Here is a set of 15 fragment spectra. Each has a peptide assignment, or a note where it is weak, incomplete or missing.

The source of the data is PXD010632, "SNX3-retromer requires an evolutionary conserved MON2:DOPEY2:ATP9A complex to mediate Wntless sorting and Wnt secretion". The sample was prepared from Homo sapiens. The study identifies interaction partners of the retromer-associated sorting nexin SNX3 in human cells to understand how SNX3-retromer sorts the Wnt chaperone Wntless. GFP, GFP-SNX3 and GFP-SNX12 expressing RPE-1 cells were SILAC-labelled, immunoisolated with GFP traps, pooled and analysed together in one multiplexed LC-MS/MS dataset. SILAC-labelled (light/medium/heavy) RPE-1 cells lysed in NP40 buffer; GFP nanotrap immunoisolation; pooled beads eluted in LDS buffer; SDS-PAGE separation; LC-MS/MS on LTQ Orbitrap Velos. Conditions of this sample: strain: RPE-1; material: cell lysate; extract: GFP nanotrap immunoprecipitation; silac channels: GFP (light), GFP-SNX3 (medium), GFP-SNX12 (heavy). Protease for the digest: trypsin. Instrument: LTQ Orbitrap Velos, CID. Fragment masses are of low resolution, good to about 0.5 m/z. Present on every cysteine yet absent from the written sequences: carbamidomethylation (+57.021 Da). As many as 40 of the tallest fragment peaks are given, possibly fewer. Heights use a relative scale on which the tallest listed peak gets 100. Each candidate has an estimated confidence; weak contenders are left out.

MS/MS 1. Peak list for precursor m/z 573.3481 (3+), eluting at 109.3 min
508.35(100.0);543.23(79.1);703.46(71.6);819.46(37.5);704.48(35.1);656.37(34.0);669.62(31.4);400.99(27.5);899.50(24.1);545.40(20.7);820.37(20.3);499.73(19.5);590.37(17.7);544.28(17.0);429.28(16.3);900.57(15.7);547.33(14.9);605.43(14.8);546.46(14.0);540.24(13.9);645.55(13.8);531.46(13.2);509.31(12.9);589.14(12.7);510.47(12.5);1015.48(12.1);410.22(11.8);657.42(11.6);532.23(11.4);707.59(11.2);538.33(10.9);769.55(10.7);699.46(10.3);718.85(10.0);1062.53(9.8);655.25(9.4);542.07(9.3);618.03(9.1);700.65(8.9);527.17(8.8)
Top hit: K[Label:2H(4)]ASVVTLPVYLNFTR[Label:13C(6)]
Assignment confidence: 0.99
Backbone bonds with an ion: 9 of 14 | Observed mass: 1717.022 Da | Residues the ladder does not order: K1-T6
Peak labels: b8++ (400.99); y6++ (410.22); y3 (429.28); y8++ (508.35); y4 (543.23); y4 M+1 (544.28); b6 (590.37); b12++ (645.55); y5 (656.37); y5 M+1 (657.42); b7 (703.46); b7 M+1 (704.48); b13++ (718.85); b14++ (769.55); y6 (819.46); y6 M+1 (820.37); b9 (899.50); b9 M+1 (900.57); y8 (1015.48)

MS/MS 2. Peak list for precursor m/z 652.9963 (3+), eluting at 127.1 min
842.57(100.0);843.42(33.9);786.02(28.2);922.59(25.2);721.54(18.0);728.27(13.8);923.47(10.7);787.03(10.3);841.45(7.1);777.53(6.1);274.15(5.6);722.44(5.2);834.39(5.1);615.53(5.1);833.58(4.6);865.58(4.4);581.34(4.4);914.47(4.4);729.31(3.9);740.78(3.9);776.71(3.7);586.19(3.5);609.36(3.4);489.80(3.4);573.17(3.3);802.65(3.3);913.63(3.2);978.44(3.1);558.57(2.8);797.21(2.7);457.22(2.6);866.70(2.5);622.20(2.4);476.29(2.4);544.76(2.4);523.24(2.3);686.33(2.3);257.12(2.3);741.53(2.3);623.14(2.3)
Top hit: ICLEYWNHLAAELYR[Label:13C(6)]
Assignment confidence: 0.99
Backbone bonds with an ion: 9 of 14 | Observed mass: 1955.967 Da | Residues the ladder does not order: Y5-N7, L13-R15
Peak labels: b2 (274.15); y3 (457.22); y8++ (489.80); y4 (586.19); b11++ (686.33); y11++ (721.54); y6 (728.27); y6 M+1 (729.31); y12++ (786.02); y7 (841.45); y13++ (842.57); y14++ (922.59); y8 (978.44)

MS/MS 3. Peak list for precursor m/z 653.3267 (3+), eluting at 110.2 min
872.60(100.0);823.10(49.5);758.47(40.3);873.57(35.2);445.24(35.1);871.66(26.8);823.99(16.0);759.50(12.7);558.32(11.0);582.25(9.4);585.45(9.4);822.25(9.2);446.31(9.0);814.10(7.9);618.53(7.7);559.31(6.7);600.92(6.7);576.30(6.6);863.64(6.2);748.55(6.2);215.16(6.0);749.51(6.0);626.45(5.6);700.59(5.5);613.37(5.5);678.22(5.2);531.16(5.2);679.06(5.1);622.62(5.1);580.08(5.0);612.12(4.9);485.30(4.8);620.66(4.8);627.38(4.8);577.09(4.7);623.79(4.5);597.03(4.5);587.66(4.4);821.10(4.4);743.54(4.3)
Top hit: TLVECWK[Label:13C(6)15N(2)]DCLSIPYR[Label:13C(6)15N(4)]
Assignment confidence: 0.99
Backbone bonds with an ion: 6 of 14 | Observed mass: 1956.958 Da | Residues the ladder does not order: T1-L2, E4-W6, K7-C9, L10-S11, P13-R15
Peak labels: b2 (215.16); y3 (445.24); y3 M+1 (446.31); y4 (558.32); y13+++ (582.25); y9++ (585.45); b9++ (600.92); y6 (758.47); y6 M+1 (759.50); y12++ (823.10); y13++ (872.60)

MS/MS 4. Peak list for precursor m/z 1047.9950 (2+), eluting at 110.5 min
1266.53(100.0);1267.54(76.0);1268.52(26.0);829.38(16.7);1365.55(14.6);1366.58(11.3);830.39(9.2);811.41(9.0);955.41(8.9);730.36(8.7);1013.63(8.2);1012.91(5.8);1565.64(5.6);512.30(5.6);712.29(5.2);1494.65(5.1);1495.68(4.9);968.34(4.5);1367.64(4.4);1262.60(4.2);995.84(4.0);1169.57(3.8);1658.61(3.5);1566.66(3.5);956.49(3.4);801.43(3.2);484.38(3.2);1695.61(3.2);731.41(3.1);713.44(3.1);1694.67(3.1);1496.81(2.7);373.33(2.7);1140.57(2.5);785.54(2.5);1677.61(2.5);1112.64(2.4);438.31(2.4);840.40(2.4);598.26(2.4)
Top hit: GPFVEAEVPDVDLECPDAK[Label:13C(6)15N(2)]
Assignment confidence: 0.99
Backbone bonds with an ion: 10 of 18 | Observed mass: 2093.975 Da | Residues the ladder does not order: G1-V4, D10-V11, L13-E14, P16-K19
Peak labels: a4 (373.33); y4 (438.31); b5-H2O (512.30); y5 (598.26); b7-H2O (712.29); b7-H2O M+1 (713.44); b7 (730.36); b7 M+1 (731.41); a8 (801.43); b8-H2O (811.41); b8 (829.38); b8 M+1 (830.39); y7 (840.40); y8 (955.41); y8 M+1 (956.49); b11 (1140.57); y10 (1169.57); y11 (1266.53); y11 M+1 (1267.54); y12 (1365.55); y12 M+1 (1366.58); y13 (1494.65); y13 M+1 (1495.68); y14 (1565.64); y14 M+1 (1566.66); y15-NH3 (1677.61); y15 (1694.67); y15 M+1 (1695.61)

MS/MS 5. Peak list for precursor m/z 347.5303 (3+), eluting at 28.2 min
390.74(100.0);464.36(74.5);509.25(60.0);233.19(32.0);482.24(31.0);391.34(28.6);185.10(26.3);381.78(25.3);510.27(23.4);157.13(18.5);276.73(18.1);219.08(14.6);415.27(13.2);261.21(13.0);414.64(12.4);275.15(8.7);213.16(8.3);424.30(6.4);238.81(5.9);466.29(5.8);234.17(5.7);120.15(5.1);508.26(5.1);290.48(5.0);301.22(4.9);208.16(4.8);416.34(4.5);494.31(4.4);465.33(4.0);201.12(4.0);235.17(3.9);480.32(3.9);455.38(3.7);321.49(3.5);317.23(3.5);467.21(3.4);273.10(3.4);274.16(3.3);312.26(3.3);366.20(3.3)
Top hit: LFLDHPHR[Label:13C(6)]
Assignment confidence: 0.95
Backbone bonds with an ion: 4 of 7 | Observed mass: 1039.569 Da | Residues the ladder does not order: L3-D4, P6-R8
Peak labels: imm(F) (120.15); y4+++ (185.10); a2 (233.19); b2 (261.21); y4++ (276.73); y6-H2O++ (381.78); y6++ (390.74); y3 (415.27); y3 M+1 (416.34); y7++ (464.36)

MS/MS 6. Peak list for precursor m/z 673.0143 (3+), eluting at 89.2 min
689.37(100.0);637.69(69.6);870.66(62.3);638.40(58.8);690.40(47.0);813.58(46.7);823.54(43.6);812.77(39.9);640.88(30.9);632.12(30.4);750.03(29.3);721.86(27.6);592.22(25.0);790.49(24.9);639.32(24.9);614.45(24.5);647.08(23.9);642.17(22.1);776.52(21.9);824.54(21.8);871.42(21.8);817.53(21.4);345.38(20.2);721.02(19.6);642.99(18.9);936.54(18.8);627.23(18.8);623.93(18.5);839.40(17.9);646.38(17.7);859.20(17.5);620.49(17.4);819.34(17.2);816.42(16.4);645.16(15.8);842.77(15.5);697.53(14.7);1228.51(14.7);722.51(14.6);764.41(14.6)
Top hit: NYDPYK[Label:13C(6)15N(2)]PLDITPPPDQK[Label:13C(6)15N(2)]
Assignment confidence: 0.90
Backbone bonds with an ion: 7 of 16 | Observed mass: 2016.021 Da | Residues the ladder does not order: N1-Y2, Y5-K6, P7-I10, P13-K17
Peak labels: y6++ (345.38); y5 (592.22); b10++ (614.45); y6 (689.37); y6 M+1 (690.40); y13++ (764.41); y7 (790.49); y14++ (812.77); b15-H2O++ (859.20); y15++ (870.66); y11 (1228.51)

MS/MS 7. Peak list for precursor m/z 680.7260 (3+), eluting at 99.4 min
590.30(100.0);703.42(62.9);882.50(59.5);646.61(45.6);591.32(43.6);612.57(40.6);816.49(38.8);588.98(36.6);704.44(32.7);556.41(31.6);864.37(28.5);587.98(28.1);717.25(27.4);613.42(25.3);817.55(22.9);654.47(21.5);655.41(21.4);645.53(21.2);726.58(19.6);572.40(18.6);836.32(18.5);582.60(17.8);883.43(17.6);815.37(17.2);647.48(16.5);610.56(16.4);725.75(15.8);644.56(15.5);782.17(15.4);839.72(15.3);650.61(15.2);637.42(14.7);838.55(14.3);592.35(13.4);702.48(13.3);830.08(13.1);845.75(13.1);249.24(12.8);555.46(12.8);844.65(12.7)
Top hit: YLSHSEFK[Label:2H(4)]DLILPTIQK[Label:2H(4)]
Assignment confidence: 0.99
Backbone bonds with an ion: 7 of 16 | Observed mass: 2039.156 Da | Residues the ladder does not order: Y1-L2, S3-E6, K8-D9, P13-K17
Peak labels: b9++ (556.41); y10++ (588.98); y5 (590.30); y5 M+1 (591.32); b10++ (612.57); y6 (703.42); y6 M+1 (704.44); b6 (717.25); b12++ (725.75); y7 (816.49); y7 M+1 (817.55); y14-H2O++ (830.08); a7 (836.32); b7 (864.37); y15++ (882.50)

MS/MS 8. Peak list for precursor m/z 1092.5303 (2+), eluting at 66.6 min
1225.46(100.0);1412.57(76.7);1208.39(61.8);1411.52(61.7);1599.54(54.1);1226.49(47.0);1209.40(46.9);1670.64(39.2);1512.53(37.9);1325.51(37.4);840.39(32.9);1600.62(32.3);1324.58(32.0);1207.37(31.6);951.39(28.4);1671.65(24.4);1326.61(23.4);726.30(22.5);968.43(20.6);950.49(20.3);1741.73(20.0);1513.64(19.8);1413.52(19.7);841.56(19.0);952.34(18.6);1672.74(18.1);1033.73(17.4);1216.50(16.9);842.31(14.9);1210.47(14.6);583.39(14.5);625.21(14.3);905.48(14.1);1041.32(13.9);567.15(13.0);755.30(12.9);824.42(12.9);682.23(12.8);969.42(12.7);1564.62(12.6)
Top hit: LSELAASTSVQEQNTTDEEK[Label:2H(4)]
Assignment confidence: 0.99
Backbone bonds with an ion: 11 of 19 | Observed mass: 2183.046 Da | Residues the ladder does not order: L1-L4, Q11-E12, T16-K20
Peak labels: b6-H2O (567.15); y5 (625.21); y6 (726.30); b8-H2O (755.30); y7 (840.39); y7 M+1 (841.56); y8-H2O (950.49); y8-NH3 (951.39); y8-NH3 M+1 (952.34); y8 (968.43); y8 M+1 (969.42); b12 (1216.50); y10 (1225.46); y10 M+1 (1226.49); y11 (1324.58); y12 (1411.52); y13 (1512.53); y13 M+1 (1513.64); y14 (1599.54); y14 M+1 (1600.62); y15 (1670.64); y15 M+1 (1671.65); y16 (1741.73)

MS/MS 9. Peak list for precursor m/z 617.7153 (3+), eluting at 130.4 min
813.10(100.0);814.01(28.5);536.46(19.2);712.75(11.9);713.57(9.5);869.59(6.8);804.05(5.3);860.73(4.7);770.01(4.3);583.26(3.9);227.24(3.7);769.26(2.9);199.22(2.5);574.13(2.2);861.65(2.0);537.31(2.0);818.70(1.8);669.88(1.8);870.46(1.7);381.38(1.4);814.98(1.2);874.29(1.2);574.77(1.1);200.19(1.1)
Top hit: ILSISADIETIGEILK[Label:2H(4)]K[Label:2H(4)]
Assignment confidence: 0.70
Observed mass: 1850.124 Da
Peak labels: a2 (199.22); b2 (227.24); y15-H2O+++ (536.46); y13++ (712.75); y15-H2O++ (804.05); y15++ (813.10); y16-H2O++ (860.73); y16++ (869.59)

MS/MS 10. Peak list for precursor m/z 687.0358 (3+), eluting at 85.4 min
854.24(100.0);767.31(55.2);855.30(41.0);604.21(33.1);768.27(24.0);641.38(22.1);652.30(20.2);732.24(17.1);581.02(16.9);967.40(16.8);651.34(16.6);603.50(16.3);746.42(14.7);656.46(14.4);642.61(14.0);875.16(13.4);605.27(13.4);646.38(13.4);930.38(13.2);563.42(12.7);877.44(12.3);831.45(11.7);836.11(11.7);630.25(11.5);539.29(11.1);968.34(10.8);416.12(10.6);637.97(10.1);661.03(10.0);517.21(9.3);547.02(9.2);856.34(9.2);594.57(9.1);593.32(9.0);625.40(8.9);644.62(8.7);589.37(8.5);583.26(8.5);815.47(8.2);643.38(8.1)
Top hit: LK[Label:13C(6)15N(2)]EALNSLSQLSYSTSSSK[Label:13C(6)15N(2)]
Assignment confidence: 0.90
Backbone bonds with an ion: 7 of 18 | Observed mass: 2058.086 Da | Residues the ladder does not order: L1-L8, S9-Q10, S16-K19
Peak labels: y4 (416.12); y5 (517.21); b10++ (547.02); b11++ (603.50); y6 (604.21); y6 M+1 (605.27); b12-H2O++ (637.97); y7 (767.31); y7 M+1 (768.27); y8 (854.24); y8 M+1 (855.30); b8 (877.44); y9 (967.40); y9 M+1 (968.34)

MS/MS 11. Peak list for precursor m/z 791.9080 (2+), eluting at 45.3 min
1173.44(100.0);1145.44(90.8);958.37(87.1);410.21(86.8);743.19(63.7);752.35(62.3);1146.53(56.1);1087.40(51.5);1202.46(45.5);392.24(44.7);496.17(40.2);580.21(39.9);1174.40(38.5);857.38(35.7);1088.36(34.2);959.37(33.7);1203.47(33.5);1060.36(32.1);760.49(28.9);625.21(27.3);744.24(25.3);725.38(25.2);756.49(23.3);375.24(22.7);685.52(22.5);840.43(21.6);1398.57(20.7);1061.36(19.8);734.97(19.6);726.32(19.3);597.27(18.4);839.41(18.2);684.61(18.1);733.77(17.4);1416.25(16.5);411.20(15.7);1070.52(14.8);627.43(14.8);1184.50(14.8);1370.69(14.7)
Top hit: LTR[Label:13C(6)15N(4)]DETNYGIPQR[Label:13C(6)15N(4)]
Assignment confidence: 0.99
Backbone bonds with an ion: 10 of 12 | Observed mass: 1581.801 Da | Residues the ladder does not order: L1-T2, P11-Q12
Peak labels: y3 (410.21); y3 M+1 (411.20); b4 (496.17); y5 (580.21); a5 (597.27); b5 (625.21); y11++ (684.61); y6 (743.19); y6 M+1 (744.24); b7 (840.43); y7 (857.38); y8 (958.37); y8 M+1 (959.37); b9 (1060.36); b9 M+1 (1061.36); y9 (1087.40); y9 M+1 (1088.36); b10 (1173.44); b10 M+1 (1174.40); y10-H2O (1184.50); y10 (1202.46); y10 M+1 (1203.47); b12 (1398.57)

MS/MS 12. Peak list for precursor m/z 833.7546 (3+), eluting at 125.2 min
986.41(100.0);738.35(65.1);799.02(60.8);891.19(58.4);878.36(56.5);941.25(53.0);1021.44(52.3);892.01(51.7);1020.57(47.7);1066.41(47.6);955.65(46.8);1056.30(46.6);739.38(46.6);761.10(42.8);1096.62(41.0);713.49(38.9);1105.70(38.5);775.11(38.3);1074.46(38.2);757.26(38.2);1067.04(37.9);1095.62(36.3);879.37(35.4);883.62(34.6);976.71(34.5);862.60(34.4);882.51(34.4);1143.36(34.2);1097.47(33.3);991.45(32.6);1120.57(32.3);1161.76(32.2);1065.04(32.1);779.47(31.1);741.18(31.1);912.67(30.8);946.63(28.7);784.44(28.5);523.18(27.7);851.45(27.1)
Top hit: EIQSAFVSVLSENDELSQDVASK[Label:2H(4)]
Assignment confidence: 0.99
Backbone bonds with an ion: 9 of 22 | Observed mass: 2498.242 Da | Residues the ladder does not order: E1-Q3, V7-L10, S11-N13, D14-E15, S17-Q18, D19-K23
Peak labels: y5 (523.18); y13++ (713.49); y7 (738.35); y8 (851.45); y17++ (912.67); y18++ (986.41); y19++ (1021.44); y20++ (1065.04); b10 (1074.46); y10 (1095.62)

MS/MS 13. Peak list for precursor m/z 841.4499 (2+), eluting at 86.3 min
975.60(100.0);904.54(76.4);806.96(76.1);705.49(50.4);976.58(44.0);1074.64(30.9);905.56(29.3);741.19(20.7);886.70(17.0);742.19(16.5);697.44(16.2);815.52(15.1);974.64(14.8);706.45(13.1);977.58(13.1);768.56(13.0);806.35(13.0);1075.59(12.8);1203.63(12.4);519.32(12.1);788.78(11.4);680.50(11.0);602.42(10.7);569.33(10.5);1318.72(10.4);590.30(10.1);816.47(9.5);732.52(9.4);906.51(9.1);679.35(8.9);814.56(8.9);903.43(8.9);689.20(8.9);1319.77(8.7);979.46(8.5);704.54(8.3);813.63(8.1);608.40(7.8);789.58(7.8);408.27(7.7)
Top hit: SLYDEVAAQGEVVR[Label:13C(6)15N(4)]K[Label:13C(6)15N(2)]
Assignment confidence: 0.99
Backbone bonds with an ion: 7 of 14 | Observed mass: 1680.885 Da | Residues the ladder does not order: S1-Y3, A8-Q9, G10-E11, V12-K15
Peak labels: y7-H2O++ (408.27); y4 (519.32); b5-H2O (590.30); y11++ (602.42); b5 (608.40); a6 (679.35); y6 (705.49); y6 M+1 (706.45); y13-H2O++ (732.52); y7-H2O (815.52); y8 (904.54); y8 M+1 (905.56); y9 (975.60); y9 M+1 (976.58); y10 (1074.64); y10 M+1 (1075.59); y11 (1203.63); y12 (1318.72); y12 M+1 (1319.77)

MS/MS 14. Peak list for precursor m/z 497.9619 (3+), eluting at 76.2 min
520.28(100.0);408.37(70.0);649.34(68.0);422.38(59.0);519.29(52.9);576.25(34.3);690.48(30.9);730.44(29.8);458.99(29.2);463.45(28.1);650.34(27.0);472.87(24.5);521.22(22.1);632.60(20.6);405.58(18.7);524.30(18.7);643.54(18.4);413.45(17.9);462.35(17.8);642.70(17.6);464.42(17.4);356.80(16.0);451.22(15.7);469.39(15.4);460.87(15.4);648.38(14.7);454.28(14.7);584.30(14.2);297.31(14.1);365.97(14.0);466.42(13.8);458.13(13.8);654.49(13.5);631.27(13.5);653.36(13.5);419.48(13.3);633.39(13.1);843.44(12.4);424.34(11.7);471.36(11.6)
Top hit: VR[Label:13C(6)]AWGPGLEGGVVGK[Label:2H(4)]
Assignment confidence: 0.99
Backbone bonds with an ion: 5 of 14 | Observed mass: 1490.864 Da | Residues the ladder does not order: V1-W4, P6-G7, G10-K15
Peak labels: b7-H2O++ (356.80); b7++ (365.97); b8++ (422.38); y10++ (458.99); b4 (519.29); y6 (520.28); y6 M+1 (521.22); b5 (576.25); b12-H2O++ (584.30); y7 (649.34); y7 M+1 (650.34); b7 (730.44); b8 (843.44)

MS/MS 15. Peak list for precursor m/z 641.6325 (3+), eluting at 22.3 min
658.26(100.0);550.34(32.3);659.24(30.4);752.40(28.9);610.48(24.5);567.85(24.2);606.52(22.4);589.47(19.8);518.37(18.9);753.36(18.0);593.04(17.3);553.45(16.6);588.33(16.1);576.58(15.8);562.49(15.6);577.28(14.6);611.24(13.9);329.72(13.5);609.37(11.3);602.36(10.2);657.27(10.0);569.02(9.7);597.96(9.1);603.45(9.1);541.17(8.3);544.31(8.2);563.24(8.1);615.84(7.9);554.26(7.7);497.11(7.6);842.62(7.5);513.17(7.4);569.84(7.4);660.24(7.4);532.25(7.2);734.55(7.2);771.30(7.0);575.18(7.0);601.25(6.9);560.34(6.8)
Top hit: AAQENK[Label:13C(6)15N(2)]HDSYIPCSER[Label:13C(6)15N(4)]
Assignment confidence: 0.35
Observed mass: 1921.876 Da
Peak labels: y5++ (329.72); b5-NH3 (497.11); b10-H2O++ (567.85); y5 (658.26); y5 M+1 (659.24); y6 (771.30)